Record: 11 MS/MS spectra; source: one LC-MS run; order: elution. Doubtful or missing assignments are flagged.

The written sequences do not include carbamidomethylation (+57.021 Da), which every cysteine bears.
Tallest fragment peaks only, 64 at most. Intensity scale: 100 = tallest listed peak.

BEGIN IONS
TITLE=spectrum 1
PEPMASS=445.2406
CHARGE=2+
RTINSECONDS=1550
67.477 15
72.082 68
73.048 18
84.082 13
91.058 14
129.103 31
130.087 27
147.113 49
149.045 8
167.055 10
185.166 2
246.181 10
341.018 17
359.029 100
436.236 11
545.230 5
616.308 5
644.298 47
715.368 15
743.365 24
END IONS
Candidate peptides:
1) ERDGSVVK - likely, 75%
2) something else - long shot, 25%
Labelled peaks: 72.082 [imm. V] | 84.082 [imm. K-NH3] | 129.103 [y1-H2O+] | 130.087 [y1-NH3+] | 147.113 [y1+] | 246.181 [y2+] | 436.236 [precursor-H2O++] | 545.230 [b5+] | 616.308 [a6+] | 644.298 [b6+] | 715.368 [a7+] | 743.365 [b7+]

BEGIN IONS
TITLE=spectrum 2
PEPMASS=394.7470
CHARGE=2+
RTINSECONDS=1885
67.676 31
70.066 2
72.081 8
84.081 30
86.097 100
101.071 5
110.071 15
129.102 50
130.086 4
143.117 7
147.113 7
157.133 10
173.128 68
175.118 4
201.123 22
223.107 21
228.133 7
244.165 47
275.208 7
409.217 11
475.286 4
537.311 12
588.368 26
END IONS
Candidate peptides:
1) SLAELKK - toss-up, 55%
2) something else - toss-up, 45%
Labelled peaks: 84.081 [imm. K-NH3] | 86.097 [imm. L/I] | 129.102 [y1-H2O+] | 130.086 [y1-NH3+] | 147.113 [y1+] | 173.128 [a2+] | 201.123 [b2+] | 244.165 [a3+] | 275.208 [y2+] | 588.368 [y5+]

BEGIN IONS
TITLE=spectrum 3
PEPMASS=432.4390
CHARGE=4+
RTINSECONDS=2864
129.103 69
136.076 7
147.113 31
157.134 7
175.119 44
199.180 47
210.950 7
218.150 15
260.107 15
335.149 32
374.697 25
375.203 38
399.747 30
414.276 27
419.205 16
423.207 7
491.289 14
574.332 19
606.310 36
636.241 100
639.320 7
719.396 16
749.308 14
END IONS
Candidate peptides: unidentified

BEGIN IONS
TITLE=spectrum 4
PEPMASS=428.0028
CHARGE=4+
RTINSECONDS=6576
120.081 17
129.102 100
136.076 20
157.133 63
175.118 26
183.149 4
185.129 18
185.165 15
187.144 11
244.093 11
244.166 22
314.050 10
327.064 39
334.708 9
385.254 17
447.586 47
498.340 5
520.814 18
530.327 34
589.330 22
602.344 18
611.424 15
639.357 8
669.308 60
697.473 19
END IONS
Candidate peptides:
1) GVIVHYGGQTPLKLAR - very likely, 85%
2) something else - long shot, 15%
Calculated monoisotopic mass: 1707.9784 Da
Species: Pseudomonas putida
Labelled peaks: 129.102 [a2+] | 136.076 [imm. Y] | 175.118 [y1+] | 447.586 [y12+++] | 520.814 [y10++] | 602.344 [y11++] | 697.473 [y6+]

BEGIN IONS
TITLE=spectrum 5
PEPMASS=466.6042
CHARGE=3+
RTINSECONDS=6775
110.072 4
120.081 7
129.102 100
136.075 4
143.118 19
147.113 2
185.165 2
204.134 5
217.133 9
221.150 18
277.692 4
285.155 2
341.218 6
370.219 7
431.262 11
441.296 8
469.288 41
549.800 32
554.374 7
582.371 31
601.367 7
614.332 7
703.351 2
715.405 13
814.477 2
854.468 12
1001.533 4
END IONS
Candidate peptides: no reliable match
Some peaks fit a peptide that may have been co-isolated: VRNVIVNGINIGK [z=3] - 147.113 [y1+] | 204.134 [y2+] | 370.219 [b3+] | 431.262 [y4+] | 469.288 [b4+] | 582.371 [b5+] | 601.367 [y6+] | 715.405 [y7+] | 814.477 [y8+]

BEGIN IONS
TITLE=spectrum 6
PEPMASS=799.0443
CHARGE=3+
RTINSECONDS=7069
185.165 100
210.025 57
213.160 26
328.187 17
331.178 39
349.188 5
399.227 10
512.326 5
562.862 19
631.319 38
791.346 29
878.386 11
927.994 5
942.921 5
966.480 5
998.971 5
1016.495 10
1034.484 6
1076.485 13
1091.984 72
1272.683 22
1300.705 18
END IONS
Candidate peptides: no peptide assigned

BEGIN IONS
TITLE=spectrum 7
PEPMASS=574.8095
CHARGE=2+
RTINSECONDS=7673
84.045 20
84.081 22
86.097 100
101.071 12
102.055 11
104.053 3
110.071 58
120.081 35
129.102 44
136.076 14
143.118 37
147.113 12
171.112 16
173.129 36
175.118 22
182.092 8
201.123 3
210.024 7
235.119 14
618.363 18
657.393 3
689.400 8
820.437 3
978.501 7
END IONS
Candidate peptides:
1) AVSAMAPIGGFK - very likely, 90%
Calculated monoisotopic mass: 1147.6060 Da
Species: Pseudomonas putida
Labelled peaks: 84.081 [imm. K-NH3] | 86.097 [imm. L/I] | 104.053 [imm. M] | 120.081 [imm. F] | 129.102 [y1-H2O+] | 143.118 [a2+] | 147.113 [y1+] | 171.112 [b2+] | 618.363 [y6+] | 689.400 [y7+] | 820.437 [y8+] | 978.501 [y10+]

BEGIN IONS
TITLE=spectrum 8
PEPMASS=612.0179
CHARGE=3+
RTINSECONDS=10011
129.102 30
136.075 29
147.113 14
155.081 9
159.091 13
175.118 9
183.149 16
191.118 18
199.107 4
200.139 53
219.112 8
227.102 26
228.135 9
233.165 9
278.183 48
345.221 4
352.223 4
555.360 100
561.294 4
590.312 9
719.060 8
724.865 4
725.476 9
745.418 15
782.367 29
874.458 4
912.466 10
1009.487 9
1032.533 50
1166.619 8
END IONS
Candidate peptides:
1) IPGLEAKAEEAGLPIIGR - likely, 65%
2) something else - long shot, 35%
Labelled peaks: 175.118 [y1+] | 183.149 [a2+] | 278.183 [y5++] | 345.221 [y3+] | 555.360 [y5+] | 725.476 [y7+] | 745.418 [b15++] | 1166.619 [b12+]

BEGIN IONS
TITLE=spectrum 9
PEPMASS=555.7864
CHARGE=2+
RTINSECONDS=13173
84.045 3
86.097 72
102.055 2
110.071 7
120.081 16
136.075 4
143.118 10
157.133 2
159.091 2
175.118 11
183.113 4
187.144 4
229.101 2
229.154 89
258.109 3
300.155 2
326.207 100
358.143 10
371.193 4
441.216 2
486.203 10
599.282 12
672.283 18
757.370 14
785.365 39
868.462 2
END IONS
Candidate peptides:
1) WPMEQLPPL - long shot, 35%
2) WPMEQLPPI - long shot, 10%
3) something else - toss-up, 55%
The sequence fits with Ile and with Leu.
Labelled peaks (first sequence): 84.045 [imm. E-H2O] | 86.097 [imm. L/I] | 102.055 [imm. E] | 159.091 [imm. W] | 229.101 [int(PM)] | 229.154 [y2+] | 258.109 [int(EQ)] | 326.207 [y3+] | 358.143 [int(PME)] | 371.193 [int(EQL)] | 486.203 [int(PMEQ)] | 599.282 [int(PMEQL)] | 672.283 [b5+] | 757.370 [a6+] | 785.365 [b6+]

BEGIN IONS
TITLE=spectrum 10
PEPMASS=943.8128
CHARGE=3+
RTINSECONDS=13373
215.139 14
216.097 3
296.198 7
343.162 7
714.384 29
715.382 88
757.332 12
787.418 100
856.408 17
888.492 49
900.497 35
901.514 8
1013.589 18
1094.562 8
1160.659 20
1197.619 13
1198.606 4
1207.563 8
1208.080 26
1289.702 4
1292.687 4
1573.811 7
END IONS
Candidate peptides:
1) GVEEQDVVVQVDNQEFLLPIDSIDK as its M+1 isotope - likely, 70%
2) GVEEQDVVVQVDDQEFLLPIDSIDK - long shot, 20%
Different peptides fit this precursor.
Labelled peaks (first sequence): 343.162 [int(QDV)] | 757.332 [b7+] | 787.418 [y7+] | 856.408 [b8+] | 900.497 [y8+] | 1013.589 [y9+] | 1160.659 [y10+] | 1289.702 [y11+]

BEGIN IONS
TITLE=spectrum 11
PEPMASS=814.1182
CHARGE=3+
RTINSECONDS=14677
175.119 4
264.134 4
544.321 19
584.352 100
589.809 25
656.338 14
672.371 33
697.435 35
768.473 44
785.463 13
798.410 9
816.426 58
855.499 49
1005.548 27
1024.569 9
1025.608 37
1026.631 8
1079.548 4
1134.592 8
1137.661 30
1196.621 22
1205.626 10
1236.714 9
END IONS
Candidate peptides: no reliable match

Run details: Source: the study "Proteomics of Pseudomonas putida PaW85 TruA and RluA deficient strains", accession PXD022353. The sample derives from Pseudomonas putida KT2440. Experimental condition: strain: PaW85 (KT2440 isogenic); material: whole cells; genotype: truA deletion; medium: M9 glucose + casamino acids; time: mid-log phase. The digest was prepared with trypsin. Data acquired on LTQ Orbitrap XL.